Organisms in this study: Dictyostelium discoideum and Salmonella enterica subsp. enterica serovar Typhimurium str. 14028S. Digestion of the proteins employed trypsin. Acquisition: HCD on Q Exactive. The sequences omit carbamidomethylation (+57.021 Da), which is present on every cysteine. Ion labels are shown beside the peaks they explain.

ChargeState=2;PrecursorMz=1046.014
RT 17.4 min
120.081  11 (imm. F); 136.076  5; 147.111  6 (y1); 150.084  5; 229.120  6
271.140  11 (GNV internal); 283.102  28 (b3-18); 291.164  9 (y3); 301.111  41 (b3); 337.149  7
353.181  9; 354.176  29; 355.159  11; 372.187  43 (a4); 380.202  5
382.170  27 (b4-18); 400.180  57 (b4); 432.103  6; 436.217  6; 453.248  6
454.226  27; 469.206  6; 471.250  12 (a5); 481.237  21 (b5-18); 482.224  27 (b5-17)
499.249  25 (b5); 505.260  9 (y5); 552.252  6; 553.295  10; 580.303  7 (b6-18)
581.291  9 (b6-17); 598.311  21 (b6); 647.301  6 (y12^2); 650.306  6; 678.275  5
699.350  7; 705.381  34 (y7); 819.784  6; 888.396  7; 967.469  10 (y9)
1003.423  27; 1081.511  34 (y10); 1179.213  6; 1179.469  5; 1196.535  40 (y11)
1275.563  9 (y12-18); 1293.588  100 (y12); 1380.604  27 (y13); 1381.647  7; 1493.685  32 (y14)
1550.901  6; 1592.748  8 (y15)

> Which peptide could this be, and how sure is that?
EGNVVVLSPDNFDTVVDGSK (confident, 99%)

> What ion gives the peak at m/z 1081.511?
For m/z 1081.511, the assignment is y10: the last 10 residues (NFDTVVDGSK), charge 1+.

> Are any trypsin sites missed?
It has none.